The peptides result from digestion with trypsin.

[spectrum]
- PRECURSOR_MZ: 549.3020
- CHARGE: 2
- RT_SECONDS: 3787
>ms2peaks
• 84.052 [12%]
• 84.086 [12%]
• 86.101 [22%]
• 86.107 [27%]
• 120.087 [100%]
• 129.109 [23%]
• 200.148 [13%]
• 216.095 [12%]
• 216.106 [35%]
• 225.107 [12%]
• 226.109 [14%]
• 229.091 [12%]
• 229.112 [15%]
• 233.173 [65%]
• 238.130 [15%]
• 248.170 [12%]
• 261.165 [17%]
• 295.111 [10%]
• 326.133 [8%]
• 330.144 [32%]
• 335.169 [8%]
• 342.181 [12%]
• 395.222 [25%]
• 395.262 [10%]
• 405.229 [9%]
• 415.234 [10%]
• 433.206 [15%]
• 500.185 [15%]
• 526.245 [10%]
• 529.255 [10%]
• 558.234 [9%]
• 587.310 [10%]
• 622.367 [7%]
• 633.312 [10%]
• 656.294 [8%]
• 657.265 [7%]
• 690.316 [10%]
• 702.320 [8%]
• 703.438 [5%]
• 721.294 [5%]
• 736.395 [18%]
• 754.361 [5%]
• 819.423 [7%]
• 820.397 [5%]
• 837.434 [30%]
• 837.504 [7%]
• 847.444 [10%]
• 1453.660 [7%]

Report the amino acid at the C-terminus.
K (lysine).

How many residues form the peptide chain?
Length: 9 residues.

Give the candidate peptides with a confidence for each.
FLTNNIFTK
Probability correct: 0.99

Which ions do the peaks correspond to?
a2 (233.173); int TNN (330.144); y7 (837.434); y3 (395.222); y6 (736.395); b2 (261.165); y2 (248.170); int NNI (342.181); y5 (622.367); y7-18 (819.423); y7-17 (820.397)

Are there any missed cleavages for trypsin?
None.

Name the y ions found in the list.
y2, y3, y5, y6 and y7.

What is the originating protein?
Homoserine kinase (thrB, O25690, Helicobacter pylori), residues 51 to 59.

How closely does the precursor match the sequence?
Theoretical m/z 549.3031; mass error -2.0 ppm.